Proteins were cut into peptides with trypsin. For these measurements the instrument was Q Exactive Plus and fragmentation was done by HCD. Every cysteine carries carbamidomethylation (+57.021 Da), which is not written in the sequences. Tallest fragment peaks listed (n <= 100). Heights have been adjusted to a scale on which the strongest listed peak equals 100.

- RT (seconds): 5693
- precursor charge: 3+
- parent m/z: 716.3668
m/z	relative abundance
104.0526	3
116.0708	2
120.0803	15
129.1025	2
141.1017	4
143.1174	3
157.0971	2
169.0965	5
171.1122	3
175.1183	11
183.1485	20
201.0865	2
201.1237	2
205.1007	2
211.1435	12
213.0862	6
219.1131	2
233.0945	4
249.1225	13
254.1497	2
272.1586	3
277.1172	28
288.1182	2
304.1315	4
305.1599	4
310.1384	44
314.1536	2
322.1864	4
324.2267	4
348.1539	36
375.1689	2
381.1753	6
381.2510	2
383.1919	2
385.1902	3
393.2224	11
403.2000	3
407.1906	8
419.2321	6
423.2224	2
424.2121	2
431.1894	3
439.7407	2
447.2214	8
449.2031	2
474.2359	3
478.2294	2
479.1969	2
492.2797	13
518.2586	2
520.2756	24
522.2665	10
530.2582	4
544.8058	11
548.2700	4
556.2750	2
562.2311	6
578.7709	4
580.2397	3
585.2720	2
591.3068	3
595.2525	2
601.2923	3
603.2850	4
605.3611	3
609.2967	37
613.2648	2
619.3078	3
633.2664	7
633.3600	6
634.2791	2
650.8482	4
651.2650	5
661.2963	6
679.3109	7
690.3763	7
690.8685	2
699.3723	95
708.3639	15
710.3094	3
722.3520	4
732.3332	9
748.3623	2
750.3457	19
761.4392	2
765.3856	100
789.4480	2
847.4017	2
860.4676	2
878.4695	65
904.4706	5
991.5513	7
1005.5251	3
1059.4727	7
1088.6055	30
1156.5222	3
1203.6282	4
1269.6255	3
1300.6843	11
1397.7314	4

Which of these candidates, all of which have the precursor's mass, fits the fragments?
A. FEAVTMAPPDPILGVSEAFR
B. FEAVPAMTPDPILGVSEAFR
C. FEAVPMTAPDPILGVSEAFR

FEAVTMAPPDPILGVSEAFR, labeled A. The number of matched b and y ions is 26 for A, 23 for B and 23 for C.

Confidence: 0.99
Peak annotations: 765.3856 [y7+], 699.3723 [y13++], 878.4695 [y8+], 310.1384 [internal-PPD], 609.2967 [y5+], 348.1539 [b3+], 1088.6055 [y10+], 277.1172 [b2+], 520.2756 [a5+], 183.1485 [internal-PI-CO], 750.3457 [b7+], 708.3639 [y6+], 120.0803 [immonium F], 249.1225 [a2+], 211.1435 [internal-PI], 544.8058 [y10++], 1300.6843 [y12+], 393.2224 [y3+], 175.1183 [y1+], 522.2665 [y4+], 732.3332 [b7-H2O+], 447.2214 [b4+], 407.1906 [internal-PPDP], 679.3109 [b6+], 991.5513 [y9+], 1059.4727 [b10+], 633.3600 [internal-PPDPIL], 213.0862 [internal-PD], 661.2963 [b6-H2O+], 381.1753 [internal-APPD], 169.0965 [internal-AP], 233.0945 [internal-TM], 1203.6282 [y11+], 141.1017 [internal-AP-CO], 324.2267 [internal-PIL], 530.2582 [b5-H2O+], 548.2700 [b5+], 322.1864 [y2+], 1397.7314 [y13+], 722.3520 [a7+], 650.8482 [y12++], 304.1315 [internal-TMA], 305.1599 [y2-NH3+], 272.1586 [internal-AVT], 403.2000 [internal-AVTM], 171.1122 [internal-AV], 143.1174 [internal-AV-CO], 1156.5222 [b11+], 104.0526 [immonium M], 288.1182 [internal-SEA], 129.1025 [internal-GV-CO], 254.1497 [internal-AVT-H2O], 201.0865 [internal-EA], 205.1007 [internal-TM-CO], 157.0971 [internal-GV], 439.7407 [y8++], 748.3623 [y7-NH3+], 219.1131 [internal-AF], 423.2224 [internal-PDPI], 381.2510 [internal-PILG], 201.1237 [internal-VT], 847.4017 [b8+]